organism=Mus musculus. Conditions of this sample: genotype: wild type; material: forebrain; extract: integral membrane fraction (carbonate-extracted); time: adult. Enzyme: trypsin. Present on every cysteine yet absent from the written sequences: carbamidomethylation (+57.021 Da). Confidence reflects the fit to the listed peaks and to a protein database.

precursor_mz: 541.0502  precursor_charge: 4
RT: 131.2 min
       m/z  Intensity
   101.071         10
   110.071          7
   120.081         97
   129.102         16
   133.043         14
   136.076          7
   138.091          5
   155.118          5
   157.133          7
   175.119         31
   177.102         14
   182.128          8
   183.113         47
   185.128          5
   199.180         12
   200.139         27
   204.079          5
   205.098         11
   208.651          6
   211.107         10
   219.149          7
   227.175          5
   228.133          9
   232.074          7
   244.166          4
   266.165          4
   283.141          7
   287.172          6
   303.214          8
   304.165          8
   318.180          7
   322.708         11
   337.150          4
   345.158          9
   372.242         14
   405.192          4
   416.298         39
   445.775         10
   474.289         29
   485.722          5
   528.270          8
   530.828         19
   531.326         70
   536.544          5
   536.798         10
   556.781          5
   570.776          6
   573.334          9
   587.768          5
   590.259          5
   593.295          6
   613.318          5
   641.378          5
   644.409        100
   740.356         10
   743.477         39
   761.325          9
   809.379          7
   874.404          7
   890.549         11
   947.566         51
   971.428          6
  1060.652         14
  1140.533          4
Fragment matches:
175.12 y1
303.21 y2
416.30 y3
208.65 y3^2+
531.33 y4
266.17 y4^2+
644.41 y5
322.71 y5^2+
743.48 y6
372.24 y6^2+
890.55 y7
445.78 y7^2+
947.57 y8
474.29 y8^2+
1060.65 y9
530.83 y9^2+
228.13 b2
211.11 b2-17
740.36 b7-17
971.43 b9-17
485.72 b9-18^2+
101.07 a1
200.14 a2
536.54 precursor-18^4+
536.80 precursor-17^4+
157.13 int(AL-28)
177.10 int(GF-28)
185.13 int(AL)
199.18 int(LL-28)
204.08 int(CA-28)
205.10 int(GF)
227.18 int(LL)
232.07 int(CA)
304.17 int(GFV)
318.18 int(LGF)
345.16 int(CAL)
120.08 imm. F
133.04 imm. C(cam)
Match: QVGNKTECALLGFVLDLKR
Assignment confidence: very strong, 99%
Molecular formula: C95H161N27O28S
Calculated mass: 2160.1725 Da
Error: -0.4 ppm
Backbone bonds with an ion: 10 of 18
Protein: Calcium-transporting ATPase (Atp2b3, Q0VF55)
Organism: Mus musculus
Observed mass: 2160.172 Da
Residues the ladder does not order: Q1-V2, G3-L10